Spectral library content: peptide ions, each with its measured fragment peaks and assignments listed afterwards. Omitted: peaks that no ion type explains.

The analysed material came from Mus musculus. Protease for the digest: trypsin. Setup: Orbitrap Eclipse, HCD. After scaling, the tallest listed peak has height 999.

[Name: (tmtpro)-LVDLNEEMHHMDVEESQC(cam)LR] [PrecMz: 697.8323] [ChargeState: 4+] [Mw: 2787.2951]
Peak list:
110.071 -> I=228 "H immonium"
175.119 -> I=70 "y1"
269.106 -> I=82 "int(MH)"
305.215 -> I=117 "cleaved tag"
384.135 -> I=117 "int(HMD)"
418.299 -> I=407 "b1"
517.368 -> I=298 "b2"
576.292 -> I=142 "y4"
632.395 -> I=999 "b3"
663.324 -> I=290 "y5"
745.478 -> I=185 "b4"
792.367 -> I=224 "y6"
876.407 -> I=94 "b12-17^2+"
921.411 -> I=123 "y7"
956.893 -> I=83 "y15-17^2+"
1020.484 -> I=90 "y8"
1135.504 -> I=171 "y9"
1266.555 -> I=145 "y10"
1403.605 -> I=166 "y11"
1404.601 -> I=184 "y11 isotope"
How sure: secure, 99%

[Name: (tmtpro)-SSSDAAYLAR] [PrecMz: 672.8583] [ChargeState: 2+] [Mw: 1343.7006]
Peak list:
136.076 -> I=184 "Y immonium"
157.109 -> I=20 "y1-18"
158.093 -> I=62 "y1-17"
175.119 -> I=318 "y1"
229.130 -> I=76 "y2-17"
246.156 -> I=39 "y2"
249.160 -> I=21 "int(YL-28)"
277.155 -> I=26 "int(YL)"
305.215 -> I=41 "cleaved tag"
306.145 -> I=60 "int(AAY)"
342.214 -> I=57 "y3-17"
348.192 -> I=20 "int(AYL)"
359.240 -> I=48 "y3"
364.252 -> I=20 "a1"
392.247 -> I=52 "b1"
419.229 -> I=35 "int(AAYL)"
479.279 -> I=19 "b2"
505.277 -> I=27 "y4-17"
522.303 -> I=48 "y4"
566.312 -> I=22 "b3"
593.341 -> I=45 "y5"
663.853 -> I=36 "prec-18^2+"
664.378 -> I=999 "y6"
681.338 -> I=275 "b4"
752.375 -> I=186 "b5"
761.397 -> I=18 "y7-18"
762.378 -> I=28 "y7-17"
779.405 -> I=49 "y7"
795.417 -> I=43 "a6"
823.412 -> I=397 "b6"
866.438 -> I=51 "y8"
953.469 -> I=101 "y9"
958.480 -> I=49 "a7"
986.475 -> I=226 "b7"
1099.558 -> I=53 "b8"
How sure: secure, 99%

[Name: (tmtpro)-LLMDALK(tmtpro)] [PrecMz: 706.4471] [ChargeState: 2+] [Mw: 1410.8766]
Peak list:
305.215 -> I=434 "cleaved tag"
318.112 -> I=41 "int(MDA)"
360.159 -> I=48 "int(LMD)"
390.304 -> I=351 "a1"
418.299 -> I=930 "b1"
431.196 -> I=44 "int(LMDA)"
451.320 -> I=999 "y1"
503.387 -> I=69 "a2"
531.383 -> I=526 "b2"
564.404 -> I=407 "y2"
634.432 -> I=41 "a3"
635.441 -> I=651 "y3"
662.423 -> I=300 "b3"
697.440 -> I=43 "prec-18^2+"
750.469 -> I=259 "y4"
777.450 -> I=977 "b4"
820.493 -> I=60 "a5"
848.487 -> I=568 "b5"
881.509 -> I=347 "y5"
933.574 -> I=52 "a6"
961.571 -> I=397 "b6"
994.593 -> I=434 "y6"
How sure: secure, 99%

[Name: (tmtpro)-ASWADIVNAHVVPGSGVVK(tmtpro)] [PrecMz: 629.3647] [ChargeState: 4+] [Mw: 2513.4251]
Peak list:
110.071 -> I=169 "H immonium"
155.082 -> I=33 "int(PG)"
159.092 -> I=24 "W immonium"
214.119 -> I=23 "int(VN)"
224.103 -> I=25 "int(PGS-18)"
242.114 -> I=26 "int(PGS)"
275.699 -> I=62 "y2^2+"
299.135 -> I=56 "int(PGSG)"
305.215 -> I=60 "cleaved tag"
323.147 -> I=28 "int(NAH)"
336.203 -> I=36 "int(HVV)"
376.252 -> I=49 "b1"
398.204 -> I=34 "int(PGSGV)"
422.215 -> I=44 "int(VNAH)"
451.320 -> I=999 "y1"
463.284 -> I=60 "b2"
550.389 -> I=729 "y2"
649.364 -> I=77 "b3"
676.854 -> I=37 "b10-17^2+"
685.363 -> I=492 "b10^2+"
720.401 -> I=41 "b4"
734.898 -> I=471 "b11^2+"
775.924 -> I=29 "b12-17^2+"
784.432 -> I=488 "b12^2+"
835.428 -> I=349 "b5"
924.492 -> I=53 "b16-18^2+"
933.497 -> I=63 "b16^2+"
933.998 -> I=87 "b16^2+ isotope"
947.584 -> I=32 "y7"
948.511 -> I=128 "b6"
1047.580 -> I=92 "b7"
1161.623 -> I=100 "b8"
1232.661 -> I=297 "b9"
How sure: secure, 99%